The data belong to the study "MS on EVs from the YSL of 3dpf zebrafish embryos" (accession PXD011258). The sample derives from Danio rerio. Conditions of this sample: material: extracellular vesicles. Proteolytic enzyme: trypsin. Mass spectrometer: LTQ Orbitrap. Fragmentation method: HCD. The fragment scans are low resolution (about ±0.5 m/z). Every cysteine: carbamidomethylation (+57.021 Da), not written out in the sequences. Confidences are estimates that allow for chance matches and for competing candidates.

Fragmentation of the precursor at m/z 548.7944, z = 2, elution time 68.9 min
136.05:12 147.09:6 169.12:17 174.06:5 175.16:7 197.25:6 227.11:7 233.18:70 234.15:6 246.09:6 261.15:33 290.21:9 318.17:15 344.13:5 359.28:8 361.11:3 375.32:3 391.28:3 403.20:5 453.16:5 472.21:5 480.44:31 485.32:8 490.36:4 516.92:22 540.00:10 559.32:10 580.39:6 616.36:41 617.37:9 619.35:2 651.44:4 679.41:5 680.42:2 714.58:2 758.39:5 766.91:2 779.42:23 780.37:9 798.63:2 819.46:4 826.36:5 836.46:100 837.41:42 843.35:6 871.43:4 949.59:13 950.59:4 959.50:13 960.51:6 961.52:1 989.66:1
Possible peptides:
#1 M(ox)LGYGSLIAR (0.99)
Modifications: oxidation on M1 | Chemical formula: C48H81N13O14S | Calculated mass: 1095.5747 Da | Error: -0.4 ppm | Bond coverage: 9 of 9 | Protein: Vitellogenin 4 precursor (vtg4, A0A8M1NAN4) | Protein positions: 436-445 | Order not shown by the fragments: none
Fragment ions: Y immonium (136.05) | y1 (175.16) | a2 (233.18) | y2 (246.09) | b2 (261.15) | a3 (290.21) | b3 (318.17) | y3 (359.28) | a4 (453.16) | y4 (472.21) | parent-18(2+) (540.00) | y5 (559.32) | y6 (616.36) | y6 13C (617.37) | y7 (779.42) | y7 13C (780.37) | y8-17 (819.46) | y8 (836.46) | y8 13C (837.41) | y9 (949.59) | y9 13C (950.59)